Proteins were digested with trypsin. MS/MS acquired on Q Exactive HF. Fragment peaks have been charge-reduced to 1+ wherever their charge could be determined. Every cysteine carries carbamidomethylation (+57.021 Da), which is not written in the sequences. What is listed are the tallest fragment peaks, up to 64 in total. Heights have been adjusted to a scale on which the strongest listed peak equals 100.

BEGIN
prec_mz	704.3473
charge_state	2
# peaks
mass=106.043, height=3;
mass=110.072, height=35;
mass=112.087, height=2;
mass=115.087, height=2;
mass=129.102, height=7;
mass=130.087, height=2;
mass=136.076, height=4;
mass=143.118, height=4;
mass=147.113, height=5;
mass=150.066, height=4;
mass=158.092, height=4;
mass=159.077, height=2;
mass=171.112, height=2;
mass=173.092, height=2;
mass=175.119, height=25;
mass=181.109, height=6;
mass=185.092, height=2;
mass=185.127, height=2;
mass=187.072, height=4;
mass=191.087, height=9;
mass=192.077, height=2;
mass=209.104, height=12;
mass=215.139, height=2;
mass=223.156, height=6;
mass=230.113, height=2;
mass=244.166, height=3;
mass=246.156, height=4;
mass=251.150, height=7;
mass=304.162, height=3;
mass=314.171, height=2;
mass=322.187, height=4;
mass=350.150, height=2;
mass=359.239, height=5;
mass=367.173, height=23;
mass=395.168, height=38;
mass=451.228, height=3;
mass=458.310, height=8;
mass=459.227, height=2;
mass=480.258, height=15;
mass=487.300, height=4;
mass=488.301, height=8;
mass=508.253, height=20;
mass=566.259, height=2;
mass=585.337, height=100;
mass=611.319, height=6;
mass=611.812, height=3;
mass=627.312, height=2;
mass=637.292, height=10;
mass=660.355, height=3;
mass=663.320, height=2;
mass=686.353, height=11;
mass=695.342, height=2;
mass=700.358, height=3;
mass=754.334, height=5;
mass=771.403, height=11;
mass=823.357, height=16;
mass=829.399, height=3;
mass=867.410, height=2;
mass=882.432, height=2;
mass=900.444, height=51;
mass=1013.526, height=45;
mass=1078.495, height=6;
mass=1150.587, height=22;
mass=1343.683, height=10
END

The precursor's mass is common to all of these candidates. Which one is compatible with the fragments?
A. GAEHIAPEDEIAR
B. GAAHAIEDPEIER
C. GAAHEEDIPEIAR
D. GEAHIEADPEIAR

D, that is, GEAHIEADPEIAR. The b and y ion matches total 9 for A, 2 for B, 5 for C and 15 for D.

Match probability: 0.99
Fragment assignments: 110.072 imm H, 112.087 imm R-NH3, 158.092 y1-NH3, 159.077 a2, 175.119 y1, 181.109 internal AH-CO, 185.127 internal IA, 187.072 b2, 209.104 internal AH, 223.156 internal HI-CO, 230.113 a3, 246.156 y2, 251.150 internal HI, 314.171 internal IEA, 322.187 internal AHI, 359.239 y3, 367.173 a4, 395.168 b4, 451.228 internal EAHI, 480.258 a5, 508.253 b5, 585.337 y5, 611.319 y11^2+, 637.292 b6, 695.342 prec-H2O^2+, 700.358 y6, 771.403 y7, 823.357 b8, 882.432 y8-H2O, 900.444 y8, 1013.526 y9, 1150.587 y10